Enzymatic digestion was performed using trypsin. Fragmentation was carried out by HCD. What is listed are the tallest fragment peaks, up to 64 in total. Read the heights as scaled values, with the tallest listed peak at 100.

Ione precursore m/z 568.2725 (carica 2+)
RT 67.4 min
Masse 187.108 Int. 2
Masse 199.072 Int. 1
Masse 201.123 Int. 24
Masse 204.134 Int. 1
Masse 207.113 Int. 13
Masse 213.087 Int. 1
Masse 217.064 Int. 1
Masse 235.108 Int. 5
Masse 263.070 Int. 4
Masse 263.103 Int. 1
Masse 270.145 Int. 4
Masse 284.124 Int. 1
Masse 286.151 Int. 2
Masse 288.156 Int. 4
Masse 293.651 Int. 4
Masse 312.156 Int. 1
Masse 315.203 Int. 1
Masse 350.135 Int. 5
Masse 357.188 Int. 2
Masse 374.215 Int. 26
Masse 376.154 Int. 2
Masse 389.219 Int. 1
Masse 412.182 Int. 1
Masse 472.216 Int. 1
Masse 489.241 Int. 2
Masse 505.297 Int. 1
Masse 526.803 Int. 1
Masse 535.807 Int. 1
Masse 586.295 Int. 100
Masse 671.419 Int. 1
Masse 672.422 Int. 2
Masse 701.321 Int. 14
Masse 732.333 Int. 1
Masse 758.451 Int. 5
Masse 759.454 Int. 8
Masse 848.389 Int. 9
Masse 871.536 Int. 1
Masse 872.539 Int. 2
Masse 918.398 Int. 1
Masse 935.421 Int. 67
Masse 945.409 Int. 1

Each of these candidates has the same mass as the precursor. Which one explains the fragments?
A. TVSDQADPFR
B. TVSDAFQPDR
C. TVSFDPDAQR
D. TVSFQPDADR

Choice C, TVSFDPDAQR.

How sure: near certain
Explained peaks: 586.295: y5+; 935.421: y8+; 374.215: y3+; 201.123: b2+; 701.321: y6+; 207.113: internal SF-CO; 848.389: y7+; 350.135: internal SFD; 235.108: internal SF; 288.156: b3+; 270.145: b3-H2O+; 293.651: y5++; 489.241: y4+; 187.108: internal VS; 357.188: y3-NH3+; 286.151: y2-NH3+; 284.124: internal PDA; 918.398: y8-NH3+; 412.182: internal PDAQ; 213.087: internal DP; 263.103: internal FD; 472.216: y4-NH3+